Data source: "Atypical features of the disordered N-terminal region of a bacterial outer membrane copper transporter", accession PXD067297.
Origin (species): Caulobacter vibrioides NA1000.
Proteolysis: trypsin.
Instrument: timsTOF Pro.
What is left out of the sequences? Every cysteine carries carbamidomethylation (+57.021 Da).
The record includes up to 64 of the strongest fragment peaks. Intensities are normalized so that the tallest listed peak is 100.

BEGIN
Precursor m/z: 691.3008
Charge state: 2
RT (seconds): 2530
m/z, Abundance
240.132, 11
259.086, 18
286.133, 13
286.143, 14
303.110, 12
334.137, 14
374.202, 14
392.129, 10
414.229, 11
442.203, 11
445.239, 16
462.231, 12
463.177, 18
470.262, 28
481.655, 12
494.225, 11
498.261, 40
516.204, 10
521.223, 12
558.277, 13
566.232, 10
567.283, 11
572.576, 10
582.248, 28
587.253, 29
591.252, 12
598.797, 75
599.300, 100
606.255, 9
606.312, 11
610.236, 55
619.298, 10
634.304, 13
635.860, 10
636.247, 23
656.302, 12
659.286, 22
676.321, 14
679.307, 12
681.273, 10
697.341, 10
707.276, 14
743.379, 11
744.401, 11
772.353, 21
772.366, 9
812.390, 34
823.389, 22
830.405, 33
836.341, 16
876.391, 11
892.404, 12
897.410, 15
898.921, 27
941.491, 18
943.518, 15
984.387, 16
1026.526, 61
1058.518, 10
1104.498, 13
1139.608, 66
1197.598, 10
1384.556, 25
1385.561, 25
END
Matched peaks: 392.13 y3 | 610.24 y5 | 681.27 y6 | 286.14 b3 | 470.26 b5 | 772.37 b8
Sequence: DGLIACAAFADEE, probability 75%